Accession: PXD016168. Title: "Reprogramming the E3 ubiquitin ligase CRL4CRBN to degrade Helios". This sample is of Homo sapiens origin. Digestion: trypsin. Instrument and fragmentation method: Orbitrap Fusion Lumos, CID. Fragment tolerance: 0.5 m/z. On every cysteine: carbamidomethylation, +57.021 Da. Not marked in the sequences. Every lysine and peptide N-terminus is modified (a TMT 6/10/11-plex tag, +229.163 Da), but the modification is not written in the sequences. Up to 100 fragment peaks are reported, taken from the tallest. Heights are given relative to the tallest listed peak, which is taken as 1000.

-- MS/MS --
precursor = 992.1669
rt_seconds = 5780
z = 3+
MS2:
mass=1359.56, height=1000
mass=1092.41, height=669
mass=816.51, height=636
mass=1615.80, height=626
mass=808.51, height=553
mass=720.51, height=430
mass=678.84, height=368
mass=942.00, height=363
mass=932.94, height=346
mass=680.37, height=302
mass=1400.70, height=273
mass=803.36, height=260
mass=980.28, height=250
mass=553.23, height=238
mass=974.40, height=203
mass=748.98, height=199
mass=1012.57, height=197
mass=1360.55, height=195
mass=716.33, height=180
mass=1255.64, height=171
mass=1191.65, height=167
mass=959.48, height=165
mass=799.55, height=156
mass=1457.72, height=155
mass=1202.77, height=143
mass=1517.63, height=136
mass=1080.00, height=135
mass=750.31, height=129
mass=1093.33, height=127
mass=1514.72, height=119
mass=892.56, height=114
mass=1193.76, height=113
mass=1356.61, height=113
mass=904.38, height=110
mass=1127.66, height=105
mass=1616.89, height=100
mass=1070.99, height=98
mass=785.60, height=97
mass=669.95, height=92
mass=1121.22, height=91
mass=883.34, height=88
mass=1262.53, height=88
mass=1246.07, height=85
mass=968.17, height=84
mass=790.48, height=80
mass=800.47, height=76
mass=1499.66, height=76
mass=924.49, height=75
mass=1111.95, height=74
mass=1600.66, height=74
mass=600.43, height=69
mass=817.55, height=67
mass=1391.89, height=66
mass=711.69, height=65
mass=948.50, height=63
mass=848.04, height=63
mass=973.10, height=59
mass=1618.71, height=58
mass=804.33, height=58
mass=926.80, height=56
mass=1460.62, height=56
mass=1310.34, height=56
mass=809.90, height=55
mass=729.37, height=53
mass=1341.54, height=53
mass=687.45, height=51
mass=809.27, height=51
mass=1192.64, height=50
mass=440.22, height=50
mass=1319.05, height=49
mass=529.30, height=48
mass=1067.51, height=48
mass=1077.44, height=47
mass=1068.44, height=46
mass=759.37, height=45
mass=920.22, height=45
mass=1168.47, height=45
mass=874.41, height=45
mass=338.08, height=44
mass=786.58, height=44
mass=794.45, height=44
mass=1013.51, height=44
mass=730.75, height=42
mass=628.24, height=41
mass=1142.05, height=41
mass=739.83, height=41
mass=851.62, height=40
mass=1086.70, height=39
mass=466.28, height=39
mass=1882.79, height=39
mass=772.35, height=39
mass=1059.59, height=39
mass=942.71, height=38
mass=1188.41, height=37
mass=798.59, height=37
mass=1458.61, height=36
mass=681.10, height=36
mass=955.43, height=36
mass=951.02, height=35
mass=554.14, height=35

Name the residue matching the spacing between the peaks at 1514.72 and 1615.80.
Peak-to-peak difference 101.08; matches threonine (T), residue mass 101.05.

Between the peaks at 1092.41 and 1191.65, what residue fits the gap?
The interval measures 99.24 and matches valine (V), residue mass 99.07.

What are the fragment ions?
338.08: y2 +YR | 466.28: y3 +Q | 553.23: y4 +S | 716.33: y5 +Y | 803.36: y6 +S | 904.38: y7 +T | 1092.41: y9 +TS | 1191.65: y10 +V | 1262.53: y11 +A | 1359.56: y12 +P | 680.37: y12^2+ | 1460.62: y13 +T | 730.75: y13^2+ | 1517.63: y14 +G | 759.37: y14^2+ | 1618.71: y15 +T | 809.90: y15^2+ | 924.49: y17^2+ +QT | 1080.00: y20^2+ +PVD | 529.30: b3 +ISV | 600.43: b4 +A | 687.45: b5 +S | 816.51: b6 +E | 1012.57: b8 +PV | 1127.66: b9 +D | 1255.64: b10 +Q | 1356.61: b11 +T | 678.84: b11^2+ | 1457.72: b12 +T | 1514.72: b13 +G | 1615.80: b14 +T | 808.51: b14^2+ | 892.56: b16^2+ +PA | 942.00: b17^2+ +V | 1086.70: b20^2+ +TST | 1319.05: b24^2+ | 1400.70: b25^2+ +Y | 974.40: y8-NH3 | 1341.54: y12-H2O | 1499.66: y14-H2O | 750.31: y14-H2O^2+ | 1070.99: y20-H2O^2+ | 748.98: b13-H2O^2+ | 799.55: b14-H2O^2+ | 848.04: b15-H2O^2+ | 883.34: b16-H2O^2+ | 932.94: b17-H2O^2+ | 1121.22: b21-H2O^2+ | 1202.77: b22-H2O^2+ | 1246.07: b23-H2O^2+ | 554.14: y4 13C | 804.33: y6 13C | 817.55: b6 13C | 1013.51: b8 13C | 1093.33: y9 13C | 1192.64: y10 13C | 1360.55: y12 13C | 1458.61: b12 13C | 1616.89: b14 13C

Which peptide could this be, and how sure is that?
ISVASEPVDQTTGTPAVTSTSYSQYR
Est. probability: 0.99

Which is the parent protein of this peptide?
Centrosome-associated protein ALMS1 (ALMS1, Q8TCU4), residues 1265 to 1290.

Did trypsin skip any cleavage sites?
No site was missed.